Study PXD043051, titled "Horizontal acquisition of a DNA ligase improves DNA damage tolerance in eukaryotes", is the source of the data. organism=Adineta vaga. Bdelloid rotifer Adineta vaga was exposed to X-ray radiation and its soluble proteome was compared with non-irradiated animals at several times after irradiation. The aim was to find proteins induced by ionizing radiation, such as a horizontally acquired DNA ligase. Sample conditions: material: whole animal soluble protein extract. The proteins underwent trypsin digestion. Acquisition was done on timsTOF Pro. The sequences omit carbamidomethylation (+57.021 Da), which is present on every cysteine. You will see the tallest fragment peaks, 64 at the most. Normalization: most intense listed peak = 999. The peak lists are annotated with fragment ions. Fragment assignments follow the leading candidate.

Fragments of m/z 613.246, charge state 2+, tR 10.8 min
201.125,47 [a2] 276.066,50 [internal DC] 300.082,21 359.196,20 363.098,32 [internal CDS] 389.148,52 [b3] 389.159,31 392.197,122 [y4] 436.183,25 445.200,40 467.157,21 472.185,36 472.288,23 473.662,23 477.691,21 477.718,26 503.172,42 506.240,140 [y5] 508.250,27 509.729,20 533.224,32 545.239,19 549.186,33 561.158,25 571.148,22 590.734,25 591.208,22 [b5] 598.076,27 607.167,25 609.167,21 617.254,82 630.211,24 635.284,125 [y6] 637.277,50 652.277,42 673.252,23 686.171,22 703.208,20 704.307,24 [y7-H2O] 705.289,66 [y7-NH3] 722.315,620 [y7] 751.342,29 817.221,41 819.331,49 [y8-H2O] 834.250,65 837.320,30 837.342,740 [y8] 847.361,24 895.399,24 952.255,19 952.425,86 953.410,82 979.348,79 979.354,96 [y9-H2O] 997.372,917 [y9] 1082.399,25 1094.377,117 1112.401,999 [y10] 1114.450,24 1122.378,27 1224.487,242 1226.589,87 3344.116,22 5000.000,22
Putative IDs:
#1 IDCDSENGGMK 99%
PTMs: only the fixed ones; Formula: C46H76N14O21S2; Calculated monoisotopic mass: 1224.4751 Da; Cleavages seen: 7 of 10; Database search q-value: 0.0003; Measured neutral mass: 1224.477 Da